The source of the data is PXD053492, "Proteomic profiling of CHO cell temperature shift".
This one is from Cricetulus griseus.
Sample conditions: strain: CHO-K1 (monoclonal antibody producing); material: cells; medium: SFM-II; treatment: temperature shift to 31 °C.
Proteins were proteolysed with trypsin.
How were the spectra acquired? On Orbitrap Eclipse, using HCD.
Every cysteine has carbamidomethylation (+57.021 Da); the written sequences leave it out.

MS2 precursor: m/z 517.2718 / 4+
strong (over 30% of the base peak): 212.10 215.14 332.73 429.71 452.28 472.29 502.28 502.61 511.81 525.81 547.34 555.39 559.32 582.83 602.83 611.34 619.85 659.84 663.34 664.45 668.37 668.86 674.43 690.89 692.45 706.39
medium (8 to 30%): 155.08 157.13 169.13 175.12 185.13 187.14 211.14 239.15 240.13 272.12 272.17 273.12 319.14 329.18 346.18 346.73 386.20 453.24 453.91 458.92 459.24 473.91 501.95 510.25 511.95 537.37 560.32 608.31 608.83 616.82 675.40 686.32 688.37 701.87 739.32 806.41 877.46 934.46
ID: QKENADPRPPVQFSSLPR
Assignment confidence: 99%
Modifications: none; Formula: C90H144N28O28; Error: -6.0 ppm; Intensity explained: 25%; Cleavages seen: 9 of 17
Assignments:
175.12 → y1
239.15 → b2-H2O
240.13 → b2-NH3
272.17 → y2
346.18 → b9^3+
386.20 → b3
472.29 → y4
510.25 → b9-NH3^2+
547.34 → int(PRPPV)
559.32 → y5
608.31 → b11-NH3^2+
616.82 → b11^2+
686.32 → b6
688.37 → y6-H2O
690.89 → y12^2+
706.39 → y6